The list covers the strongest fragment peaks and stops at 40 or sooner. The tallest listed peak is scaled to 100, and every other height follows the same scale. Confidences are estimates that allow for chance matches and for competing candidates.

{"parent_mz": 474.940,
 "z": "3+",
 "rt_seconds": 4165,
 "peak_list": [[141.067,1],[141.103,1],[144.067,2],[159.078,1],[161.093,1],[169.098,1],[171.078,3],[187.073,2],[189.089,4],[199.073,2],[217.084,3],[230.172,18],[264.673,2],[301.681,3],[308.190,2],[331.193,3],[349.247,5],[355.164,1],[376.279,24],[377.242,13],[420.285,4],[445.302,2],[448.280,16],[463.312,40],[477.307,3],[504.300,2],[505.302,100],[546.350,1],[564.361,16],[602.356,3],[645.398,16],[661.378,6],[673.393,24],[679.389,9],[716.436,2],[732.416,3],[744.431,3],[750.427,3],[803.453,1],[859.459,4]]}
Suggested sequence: (tmt)-FAGPAADTSK(tmt) (prob. 0.99)
Modified residues: a TMT 6/10/11-plex tag on the N-terminus and a TMT 6/10/11-plex tag on K10
Theoretical neutral mass: 1421.7920 Da
Protein: Putative cell wall binding repeat 2-containing protein (Dhaf_4483, B8FWI6)
Protein positions: 327-336
Taxon: Desulfitobacterium hafniense
Order not fixed by the main ion series: none
Interpreted peaks: y1 376.279; y2 463.312; y3 564.361; y4 679.389; y5 750.427; b1 377.242; b2 448.280; b3 505.302; b4 602.356; b5 673.393; b6 744.431; b7 859.459; y2-18 445.302; y3-18 546.350; y4-18 661.378; y4-18^2 331.193; y5-18 732.416; y6-18 803.453; a1 349.247; a2 420.285; a3 477.307; a5 645.398; a6 716.436; int. PA-28 141.103; int. AD-28 159.078; int. TS-28 161.093; int. PA 169.098; int. TS-18 171.078; int. AD 187.073; int. TS 189.089; int. DT-18 199.073; int. DT 217.084; int. PAAD 355.164; tag ion 230.172

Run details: The sample analysed here came from Desulfitobacterium hafniense DCB-2. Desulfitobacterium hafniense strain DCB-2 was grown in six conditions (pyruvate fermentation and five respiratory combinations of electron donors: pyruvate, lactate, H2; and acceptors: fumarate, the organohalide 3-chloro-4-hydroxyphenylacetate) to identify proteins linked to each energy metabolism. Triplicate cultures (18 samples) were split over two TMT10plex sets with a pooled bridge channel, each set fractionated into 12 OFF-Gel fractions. The sample: strain: DCB-2; material: cells; extract: OFF-Gel peptide fraction; fraction: 06. The protein sample was treated with trypsin for digestion. Note that the data were acquired on Orbitrap Fusion Lumos with HCD fragmentation.